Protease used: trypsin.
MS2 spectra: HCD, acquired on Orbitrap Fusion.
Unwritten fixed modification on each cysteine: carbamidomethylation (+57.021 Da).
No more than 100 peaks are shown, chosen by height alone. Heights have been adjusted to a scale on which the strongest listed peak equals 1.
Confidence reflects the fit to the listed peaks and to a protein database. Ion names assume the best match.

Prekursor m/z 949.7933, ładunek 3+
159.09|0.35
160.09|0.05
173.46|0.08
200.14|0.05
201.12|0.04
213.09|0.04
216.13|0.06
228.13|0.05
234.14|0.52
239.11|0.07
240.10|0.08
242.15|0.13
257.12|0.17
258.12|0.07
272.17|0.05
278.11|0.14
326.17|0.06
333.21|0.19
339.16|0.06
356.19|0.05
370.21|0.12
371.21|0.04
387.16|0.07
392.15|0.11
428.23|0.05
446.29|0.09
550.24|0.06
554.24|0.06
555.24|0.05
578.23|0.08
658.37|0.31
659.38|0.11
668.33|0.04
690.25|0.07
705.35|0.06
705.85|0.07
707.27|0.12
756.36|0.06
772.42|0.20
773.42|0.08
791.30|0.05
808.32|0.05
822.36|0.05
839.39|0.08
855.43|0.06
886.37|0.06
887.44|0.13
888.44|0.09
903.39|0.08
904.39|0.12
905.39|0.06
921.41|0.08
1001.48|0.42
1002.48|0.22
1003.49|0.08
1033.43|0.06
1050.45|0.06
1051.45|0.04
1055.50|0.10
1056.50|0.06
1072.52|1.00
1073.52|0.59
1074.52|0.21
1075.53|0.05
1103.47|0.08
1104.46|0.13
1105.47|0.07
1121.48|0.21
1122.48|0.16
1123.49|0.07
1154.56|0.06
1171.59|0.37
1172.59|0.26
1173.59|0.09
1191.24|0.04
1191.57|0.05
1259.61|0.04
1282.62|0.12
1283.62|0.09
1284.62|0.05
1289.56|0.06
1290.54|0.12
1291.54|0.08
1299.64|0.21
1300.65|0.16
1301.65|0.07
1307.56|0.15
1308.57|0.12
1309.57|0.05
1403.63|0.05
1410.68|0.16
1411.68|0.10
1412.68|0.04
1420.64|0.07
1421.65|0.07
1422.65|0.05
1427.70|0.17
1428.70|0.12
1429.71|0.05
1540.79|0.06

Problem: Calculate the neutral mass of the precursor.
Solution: It is 2846.358 Da, since (m/z − 1.00728) × 3 gives that value.

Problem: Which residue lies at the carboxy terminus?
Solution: It is lysine (K).

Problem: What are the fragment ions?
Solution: 234.14 [y_2 +SK]; 333.21 [y_3 +V]; 446.29 [y_4 +L]; 658.37 [y_6 +PD]; 772.42 [y_7 +N]; 887.44 [y_8 +D]; 1001.48 [y_9 +N]; 1072.52 [y_10 +A]; 1171.59 [y_11 +V]; 1299.64 [y_12 +Q]; 1427.70 [y_13 +Q]; 1540.79 [y_14 +I]; 278.11 [b_2 +YN]; 392.15 [b_3 +N]; 578.23 [b_4 +W]; 707.27 [b_5 +E]; 808.32 [b_6 +T]; 921.41 [b_7 +I]; 1050.45 [b_8 +E]; 1121.48 [b_9 +A]; 1307.56 [b_10 +W]; 1420.64 [b_11 +I]; 216.13 [y_2-H2O]; 1055.50 [y_10-NH3]; 1154.56 [y_11-NH3]; 1282.62 [y_12-NH3]; 1410.68 [y_13-NH3]; 705.35 [y_13-H2O^2]; 855.43 [y_15-NH3^2]; 690.25 [b_5-NH3]; 791.30 [b_6-NH3]; 903.39 [b_7-H2O]; 904.39 [b_7-NH3]; 1103.47 [b_9-H2O]; 1104.46 [b_9-NH3]; 1289.56 [b_10-H2O]; 1290.54 [b_10-NH3]; 1403.63 [b_11-NH3]; 550.24 [a_4]; 200.14 [QV-CO internal]; 213.09 [PD internal]; 228.13 [QV internal]; 242.15 [IQ internal]; 257.12 [QQ internal]; 258.12 [AW internal]; 326.17 [PDL internal]; 356.19 [QQV internal]; 370.21 [IQQ internal]; 371.21 [AWI internal]; 387.16 [EAW internal]; 428.23 [WIQ internal]; 159.09 [W immonium]; 160.09 [W immonium isotope]; 659.38 [y_6 isotope]; 705.85 [y_13-H2O^2 isotope]; 773.42 [y_7 isotope]; 888.44 [y_8 isotope]; 905.39 [b_7-NH3 isotope]; 1002.48 [y_9 isotope]; 1003.49 [y_9 2nd isotope]; 1051.45 [b_8 isotope]; 1056.50 [y_10-NH3 isotope]; 1073.52 [y_10 isotope]; 1074.52 [y_10 2nd isotope]; 1075.53 [y_10 3rd isotope]; 1105.47 [b_9-NH3 isotope]; 1122.48 [b_9 isotope]; 1123.49 [b_9 2nd isotope]; 1172.59 [y_11 isotope]; 1173.59 [y_11 2nd isotope]; 1283.62 [y_12-NH3 isotope]; 1284.62 [y_12-NH3 2nd isotope]; 1291.54 [b_10-NH3 isotope]; 1300.65 [y_12 isotope]; 1301.65 [y_12 2nd isotope]; 1308.57 [b_10 isotope]; 1309.57 [b_10 2nd isotope]; 1411.68 [y_13-NH3 isotope]; 1412.68 [y_13-NH3 2nd isotope]; 1421.65 [b_11 isotope]; 1422.65 [b_11 2nd isotope]; 1428.70 [y_13 isotope]; 1429.71 [y_13 2nd isotope]

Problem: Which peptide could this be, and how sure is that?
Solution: YNNWETIEAWIQQVANDNPDLVSK
Estimated confidence: 0.99

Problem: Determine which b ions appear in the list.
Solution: b2, b3, b4, b5, b6, b7, b8, b9, b10 and b11.

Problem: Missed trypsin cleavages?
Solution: No missed sites.

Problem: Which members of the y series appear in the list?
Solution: y2, y3, y4, y6, y7, y8, y9, y10, y11, y12, y13 and y14.

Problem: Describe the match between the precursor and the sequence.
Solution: Theoretical m/z 949.7910; mass error +2.4 ppm.